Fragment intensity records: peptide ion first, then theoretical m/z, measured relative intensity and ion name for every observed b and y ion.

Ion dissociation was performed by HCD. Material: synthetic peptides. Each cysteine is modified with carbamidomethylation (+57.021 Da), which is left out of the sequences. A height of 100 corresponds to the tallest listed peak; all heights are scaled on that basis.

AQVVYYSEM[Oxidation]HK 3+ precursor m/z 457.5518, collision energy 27
147.1128  5% (y(1))
200.1030  100% (b(2))
284.1717  11% (y(2))
299.1714  14% (b(3))
324.1445  5% (y(5)²⁺)
398.2398  6% (b(4))
405.6762  20% (y(6)²⁺)
431.2071  11% (y(3))
487.2078  70% (y(7)²⁺)
536.7421  37% (y(8)²⁺)
560.2497  14% (y(4))
586.2762  31% (y(9)²⁺)
647.2817  76% (y(5))
650.3055  2% (y(10)²⁺)
810.3451  71% (y(6))
973.4084  75% (y(7))
1072.4768  7% (y(8))

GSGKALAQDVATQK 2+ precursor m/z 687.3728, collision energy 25
145.0608  4% (b(2))
147.1128  16% (y(1))
275.1714  17% (y(2))
330.1772  28% (b(4))
376.2191  30% (y(3))
401.2143  52% (b(5))
447.2562  28% (y(4))
464.2484  4% (b(10)²⁺)
514.2984  62% (b(6))
546.3246  39% (y(5))
585.3355  33% (b(7))
586.8353  18% (y(11)²⁺)
615.3461  32% (y(12)²⁺)
658.8621  5% (y(13)²⁺)
661.3515  27% (y(6))
713.3940  14% (b(8))
789.4101  41% (y(7))
828.4210  29% (b(9))
860.4472  100% (y(8))
927.4894  18% (b(10))
973.5313  75% (y(9))
998.5266  23% (b(11))
1044.5684  90% (y(10))
1099.5742  12% (b(12))
1227.6328  11% (b(13))

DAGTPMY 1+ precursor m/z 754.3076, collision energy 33
182.0812  6% (y(1))
187.0713  13% (b(2))
244.0928  17% (b(3))
313.1216  39% (y(2))
345.1405  8% (b(4))
410.1744  100% (y(3))
442.1932  3% (b(5))
511.2221  3% (y(4))

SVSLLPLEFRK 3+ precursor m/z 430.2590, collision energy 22
187.1077  23% (b(2))
274.1397  1% (b(3))
395.2345  31% (y(6)²⁺)
450.2823  2% (y(3))
451.7766  18% (y(7)²⁺)
508.3186  4% (y(8)²⁺)
551.8346  100% (y(9)²⁺)
579.3250  2% (y(4))
601.3688  2% (y(10)²⁺)
692.4090  1% (y(5))
789.4617  19% (y(6))
902.5458  2% (y(7))

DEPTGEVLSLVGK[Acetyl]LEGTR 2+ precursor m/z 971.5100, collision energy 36
175.1190  14% (y(1))
245.0768  10% (b(2))
276.1666  1% (y(2))
333.1881  34% (y(3))
342.1296  4% (b(3))
462.2307  13% (y(4))
500.1987  7% (b(5))
575.3148  19% (y(5))
629.2413  11% (b(6))
684.3563  1% (b(13)²⁺)
728.3098  5% (b(7))
745.4203  13% (y(6))
802.4418  74% (y(7))
841.3938  2% (b(8))
901.5101  59% (y(8))
1014.5942  34% (y(9))
1101.6262  100% (y(10))
1214.7103  90% (y(11))
1313.7787  44% (y(12))
1442.8213  8% (y(13))
1499.8428  19% (y(14))
1600.8905  10% (y(15))
1697.9432  2% (y(16))

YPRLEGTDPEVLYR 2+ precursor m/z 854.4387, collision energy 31
175.1190  10% (y(1))
417.2245  4% (b(3))
451.2664  2% (y(3))
550.3348  8% (y(4))
579.7749  2% (b(10)²⁺)
629.3091  2% (b(11)²⁺)
659.3511  5% (b(5))
716.3726  2% (b(6))
724.3806  6% (y(12)²⁺)
772.9070  2% (y(13)²⁺)
776.4301  100% (y(6))
932.4472  91% (b(8))
1049.5262  6% (y(9))
1158.5426  6% (b(10))
1178.5688  3% (y(10))
1257.6110  3% (b(11))
1291.6528  4% (y(11))
1370.6951  2% (b(12))
1533.7584  2% (b(13))

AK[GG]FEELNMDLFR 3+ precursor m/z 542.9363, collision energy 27
175.1190  10% (y(1))
314.1823  19% (b(2))
322.1874  24% (y(2))
341.1731  9% (y(5)²⁺)
360.1716  6% (b(5)²⁺)
398.1945  4% (y(6)²⁺)
416.7136  3% (b(6)²⁺)
435.2714  49% (y(3))
461.2507  11% (b(3))
473.7351  5% (b(7)²⁺)
519.2579  5% (y(8)²⁺)
550.2984  100% (y(4))
590.2933  14% (b(4))
681.3389  76% (y(5))
719.3359  84% (b(5))
795.3818  73% (y(6))
832.4199  32% (b(6))
908.4658  6% (y(7))
946.4629  23% (b(7))
1037.5084  4% (y(8))

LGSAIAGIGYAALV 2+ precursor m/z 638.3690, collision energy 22
118.0863  13% (y(1))
231.1703  36% (y(2))
302.2074  5% (y(3))
329.1819  7% (b(4))
373.2445  4% (y(4))
442.2660  13% (b(5))
513.3031  10% (b(6))
570.3246  13% (b(7))
593.3293  19% (y(6))
683.4086  26% (b(8))
740.4301  4% (b(9))
763.4349  9% (y(8))
834.4720  13% (y(9))
903.4935  6% (b(10))
947.5560  2% (y(10))
974.5306  22% (b(11))
1045.5676  100% (b(12))
1158.6517  14% (b(13))